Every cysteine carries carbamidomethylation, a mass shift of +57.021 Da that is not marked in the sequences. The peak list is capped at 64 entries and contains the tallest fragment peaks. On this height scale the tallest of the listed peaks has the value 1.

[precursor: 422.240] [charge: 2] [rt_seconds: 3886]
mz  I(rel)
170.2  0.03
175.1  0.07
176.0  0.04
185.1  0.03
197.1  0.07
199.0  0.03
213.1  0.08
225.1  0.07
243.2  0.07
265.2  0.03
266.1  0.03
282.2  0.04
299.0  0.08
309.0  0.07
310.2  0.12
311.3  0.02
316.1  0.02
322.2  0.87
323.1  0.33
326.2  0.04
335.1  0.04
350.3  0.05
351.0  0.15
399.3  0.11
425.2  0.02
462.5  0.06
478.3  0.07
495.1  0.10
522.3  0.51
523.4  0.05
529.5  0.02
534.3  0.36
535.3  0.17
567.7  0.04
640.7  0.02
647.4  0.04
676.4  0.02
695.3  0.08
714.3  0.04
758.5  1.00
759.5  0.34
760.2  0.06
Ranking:
* DPPVLFR (doubtful)
* VPPDLFR (doubtful)
Different peptides fit this precursor.
Precursor neutral mass: 842.465 Da
Assignments, assuming the first:
| m/z | ion |
|---|---|
| 175.1 | y(1) |
| 185.1 | a(2) |
| 213.1 | b(2) |
| 282.2 | a(3) |
| 310.2 | b(3) |
| 322.2 | y(2) |
| 522.3 | b(5) |
| 523.4 | b(5) iso1 |
| 534.3 | y(4) |
| 535.3 | y(4) iso1 |

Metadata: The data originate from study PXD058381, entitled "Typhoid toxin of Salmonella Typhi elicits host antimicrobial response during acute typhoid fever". The analysed material came from Homo sapiens. Plasma immunodepleted of 14 abundant proteins (MARS-14), acetone precipitated, S-Trap trypsin digestion; nanoLC (125 min gradient, C18) on Orbitrap Elite, label-free quantification with MaxQuant. Sample conditions: material: blood plasma, immunodepleted of 14 abundant proteins. Digestion of the proteins employed trypsin. Fragment spectra were generated by CID and measured on LTQ Orbitrap Elite. Expect fragment mass errors of up to 0.5 m/z.